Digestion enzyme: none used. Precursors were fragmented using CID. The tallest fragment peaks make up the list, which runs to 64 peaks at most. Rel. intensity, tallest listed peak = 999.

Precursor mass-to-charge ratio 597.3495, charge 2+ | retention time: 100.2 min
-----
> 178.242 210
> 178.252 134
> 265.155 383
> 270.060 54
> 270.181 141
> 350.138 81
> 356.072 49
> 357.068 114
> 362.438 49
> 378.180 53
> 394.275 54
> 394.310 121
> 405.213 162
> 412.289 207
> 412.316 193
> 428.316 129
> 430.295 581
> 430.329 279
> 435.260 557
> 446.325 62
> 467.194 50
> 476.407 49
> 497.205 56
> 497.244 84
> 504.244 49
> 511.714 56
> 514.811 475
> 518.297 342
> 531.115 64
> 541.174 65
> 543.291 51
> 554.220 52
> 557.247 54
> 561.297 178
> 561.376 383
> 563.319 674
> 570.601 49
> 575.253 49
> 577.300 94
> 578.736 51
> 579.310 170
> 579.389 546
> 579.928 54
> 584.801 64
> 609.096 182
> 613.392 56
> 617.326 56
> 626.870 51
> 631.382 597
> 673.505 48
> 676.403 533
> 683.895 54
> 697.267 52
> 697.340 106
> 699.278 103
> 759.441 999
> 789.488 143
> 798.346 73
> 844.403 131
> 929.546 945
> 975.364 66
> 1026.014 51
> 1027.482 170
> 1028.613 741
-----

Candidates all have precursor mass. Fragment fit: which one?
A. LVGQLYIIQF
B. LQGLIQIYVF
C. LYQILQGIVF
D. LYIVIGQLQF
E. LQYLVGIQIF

C, i.e. LYQILQGIVF. b and y ions matched in the spectrum: 2 for A, 3 for B, 11 for C, 1 for D and 5 for E.

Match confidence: 99%
Matched peaks:
265.155,y2
435.260,y4
563.319,y5
676.403,y6
789.488,y7
405.213,b3
518.297,b4
631.382,b5
759.441,b6
929.546,b8
1028.613,b9
270.181,int GIV